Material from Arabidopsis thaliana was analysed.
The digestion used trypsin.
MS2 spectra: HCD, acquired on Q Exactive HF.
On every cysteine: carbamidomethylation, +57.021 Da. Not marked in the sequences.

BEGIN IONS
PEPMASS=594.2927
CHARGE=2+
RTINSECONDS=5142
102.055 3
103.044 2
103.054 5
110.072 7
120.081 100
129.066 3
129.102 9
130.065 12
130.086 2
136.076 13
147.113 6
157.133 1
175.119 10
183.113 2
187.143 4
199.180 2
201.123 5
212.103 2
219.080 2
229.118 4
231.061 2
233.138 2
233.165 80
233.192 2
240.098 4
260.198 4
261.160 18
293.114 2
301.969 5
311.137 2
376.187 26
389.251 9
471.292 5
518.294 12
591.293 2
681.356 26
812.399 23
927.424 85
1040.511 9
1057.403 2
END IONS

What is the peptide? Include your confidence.
1. FLDMYETLR | 0.99

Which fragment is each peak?
Imm-E = 102.055, Imm-F = 120.081, Imm-Y = 136.076, y1 = 175.119, internal-LD-CO = 201.123, internal-LD = 229.118, a2 = 233.165, b2 = 261.160, internal-YE = 293.114, b3 = 376.187, y3 = 389.251, y4 = 518.294, y5 = 681.356, y6 = 812.399, y7 = 927.424, y8 = 1040.511

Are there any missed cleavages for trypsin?
None were missed.

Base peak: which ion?
m/z 120.081 is identified as Imm-F, representing the immonium ion of phenylalanine.

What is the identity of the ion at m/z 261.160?
m/z 261.160 represents b2, namely the first 2 residues (FL), charge 1+.

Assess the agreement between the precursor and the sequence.
The expected m/z is 594.2919, making the error +1.3 ppm.